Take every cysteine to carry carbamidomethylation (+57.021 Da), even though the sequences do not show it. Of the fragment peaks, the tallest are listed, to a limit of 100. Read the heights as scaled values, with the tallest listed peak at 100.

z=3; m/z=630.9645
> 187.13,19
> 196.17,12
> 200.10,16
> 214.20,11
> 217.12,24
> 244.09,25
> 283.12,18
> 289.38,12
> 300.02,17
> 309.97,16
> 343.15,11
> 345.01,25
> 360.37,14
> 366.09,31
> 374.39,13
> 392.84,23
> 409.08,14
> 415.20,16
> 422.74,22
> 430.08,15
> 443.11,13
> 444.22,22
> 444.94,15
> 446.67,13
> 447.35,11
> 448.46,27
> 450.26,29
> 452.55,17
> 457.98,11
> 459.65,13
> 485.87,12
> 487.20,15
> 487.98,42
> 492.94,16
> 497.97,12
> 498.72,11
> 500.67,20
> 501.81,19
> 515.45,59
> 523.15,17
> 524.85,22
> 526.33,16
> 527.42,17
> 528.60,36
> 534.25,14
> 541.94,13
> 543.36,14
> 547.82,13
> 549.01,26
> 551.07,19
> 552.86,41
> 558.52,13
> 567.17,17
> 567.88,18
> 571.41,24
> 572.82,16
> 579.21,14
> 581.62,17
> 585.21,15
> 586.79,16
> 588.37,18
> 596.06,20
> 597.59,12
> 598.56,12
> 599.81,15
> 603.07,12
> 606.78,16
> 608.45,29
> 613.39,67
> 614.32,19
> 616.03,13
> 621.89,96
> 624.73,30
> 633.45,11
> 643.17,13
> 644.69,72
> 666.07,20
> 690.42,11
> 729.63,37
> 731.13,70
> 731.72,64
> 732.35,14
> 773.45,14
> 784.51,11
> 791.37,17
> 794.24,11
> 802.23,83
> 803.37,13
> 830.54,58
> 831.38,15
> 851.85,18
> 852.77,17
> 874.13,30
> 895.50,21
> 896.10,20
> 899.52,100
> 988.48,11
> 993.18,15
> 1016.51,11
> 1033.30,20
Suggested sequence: GSSGGSGAKPSDTASEATRPA
Confidence: 0.99
Not ruled out: none found
Mods: none | Monoisotopic mass: 1889.8715 Da | Explained intensity: 20% | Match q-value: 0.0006 | Organism: Mus musculus | Specificity: one end was not made by the enzyme
Ions assigned:
- 187.13: y2
- 289.38: b4
- 343.15: y3
- 515.45: y5
- 543.36: b8-H2O
- 644.69: y6
- 666.07: y13++
- 731.72: y7
- 773.45: y16++
- 802.23: y17++
- 830.54: y18++
- 874.13: y19++
- 988.48: b12

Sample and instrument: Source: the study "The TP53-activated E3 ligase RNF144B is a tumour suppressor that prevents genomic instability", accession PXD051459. The biological material was derived from Mus musculus. Sample details: material: oncogene-expressing (E1A, HRas G12V) mouse embryonic fibroblasts; genotype: Rnf144b knockdown (shRNA); medium: DMEM with 10% FBS. Protease: trypsin. Instrument = Orbitrap Eclipse; fragmentation = HCD. Low-resolution MS/MS; allow 0.5 m/z on fragment masses.